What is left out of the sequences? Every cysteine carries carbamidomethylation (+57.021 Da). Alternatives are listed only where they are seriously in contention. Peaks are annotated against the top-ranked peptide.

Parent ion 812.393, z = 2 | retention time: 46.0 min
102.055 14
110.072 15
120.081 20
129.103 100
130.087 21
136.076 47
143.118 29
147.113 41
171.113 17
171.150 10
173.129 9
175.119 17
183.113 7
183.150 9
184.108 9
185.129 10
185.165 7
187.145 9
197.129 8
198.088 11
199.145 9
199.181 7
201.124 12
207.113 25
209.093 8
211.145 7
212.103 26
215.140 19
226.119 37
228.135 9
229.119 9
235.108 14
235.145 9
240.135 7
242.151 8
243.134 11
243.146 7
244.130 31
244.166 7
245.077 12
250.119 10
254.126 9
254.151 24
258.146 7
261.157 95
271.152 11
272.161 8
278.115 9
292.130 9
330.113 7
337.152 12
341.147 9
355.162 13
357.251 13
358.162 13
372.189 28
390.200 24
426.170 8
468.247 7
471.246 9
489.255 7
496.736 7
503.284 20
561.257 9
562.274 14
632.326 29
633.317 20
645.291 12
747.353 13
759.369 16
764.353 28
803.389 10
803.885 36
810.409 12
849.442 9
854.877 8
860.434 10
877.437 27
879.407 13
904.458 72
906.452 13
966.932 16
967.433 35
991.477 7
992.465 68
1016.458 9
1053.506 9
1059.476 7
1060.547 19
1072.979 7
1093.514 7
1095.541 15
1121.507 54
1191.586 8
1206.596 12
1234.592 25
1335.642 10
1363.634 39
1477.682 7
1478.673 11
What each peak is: 147.11 = y1 +K, 261.16 = y2 +N, 390.20 = y3 +E, 503.28 = y4 +L, 632.33 = y5 +Q(deam), 747.35 = y6 +D, 860.43 = y7 +L, 991.48 = y8 +M, 271.15 = b2 +NR, 562.27 = b4 +YQ, 633.32 = b5 +A, 764.35 = b6 +M, 877.44 = b7 +L, 992.47 = b8 +D, 496.74 = b8^2, 1121.51 = b9 +Q(deam), 561.26 = b9^2, 1234.59 = b10 +L, 1363.63 = b11 +E, 1477.68 = b12 +N, 129.10 = y1-H2O, 130.09 = y1-NH3, 243.15 = y2-H2O, 244.13 = y2-NH3, 372.19 = y3-H2O, 254.13 = b2-NH3, 849.44 = a7, 1093.51 = a9, 1206.60 = a10, 1335.64 = a11, 803.39 = p-H2O^2, 803.89 = p-NH3^2, 201.12 = int(LD-CO), 215.14 = int(Q(deam)L-CO), 229.12 = int(LD), 243.13 = int(Q(deam)L), 245.08 = int(DQ(deam)), 292.13 = int(YQ), 358.16 = int(LDQ(deam)), 471.25 = int(LDQ(deam)L), 102.06 = Imm-E, 136.08 = Imm-Y, 1478.67 = b12 M+1
Call: NRYQAMLDQ(deam)LENK
Chance of being right: 99%
Bond coverage: 10 of 12; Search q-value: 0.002; Stretches of unproven order: N1-R2, Y3-Q4

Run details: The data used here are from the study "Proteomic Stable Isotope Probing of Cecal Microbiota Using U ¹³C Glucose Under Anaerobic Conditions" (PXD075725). Sample conditions: organism: mouse cecal microbiota; treatment: 100% U-13C glucose labelling; medium: deoxygenated M9 medium with 0.3 g/L sodium thioglycolate; setting: anaerobic incubation. Proteins were proteolysed with trypsin. MS/MS on Orbitrap Fusion Lumos, fragmentation by HCD.